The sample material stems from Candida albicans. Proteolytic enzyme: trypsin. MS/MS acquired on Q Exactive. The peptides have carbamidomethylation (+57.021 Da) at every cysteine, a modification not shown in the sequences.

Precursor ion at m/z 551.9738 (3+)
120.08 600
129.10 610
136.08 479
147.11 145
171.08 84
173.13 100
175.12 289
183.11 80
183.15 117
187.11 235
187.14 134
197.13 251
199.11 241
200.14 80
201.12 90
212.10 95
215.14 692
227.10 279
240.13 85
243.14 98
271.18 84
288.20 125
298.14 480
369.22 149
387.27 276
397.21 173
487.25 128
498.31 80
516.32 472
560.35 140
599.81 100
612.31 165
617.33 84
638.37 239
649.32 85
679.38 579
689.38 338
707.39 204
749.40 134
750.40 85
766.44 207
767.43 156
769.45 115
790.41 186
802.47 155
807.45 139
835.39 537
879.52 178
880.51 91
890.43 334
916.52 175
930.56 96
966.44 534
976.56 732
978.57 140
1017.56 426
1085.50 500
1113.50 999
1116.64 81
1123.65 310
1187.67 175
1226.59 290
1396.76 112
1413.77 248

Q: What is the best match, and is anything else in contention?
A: STQTIFPLQNVHIR
Est. probability: 0.98
Lower-ranked matches: none in contention

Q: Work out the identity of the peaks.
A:
120.08  immonium F
171.08  b2-H2O
175.12  y1
271.18  y2-NH3
288.20  y2
638.37  y5
749.40  y6-NH3
766.44  y6
879.52  y7
976.56  y8
1123.65  y9

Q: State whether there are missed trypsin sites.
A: No, none.

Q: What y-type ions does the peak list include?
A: y1, y2, y5, y6, y7, y8 and y9.

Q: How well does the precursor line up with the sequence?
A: theoretical_mz=551.9739; error=-0.2 ppm.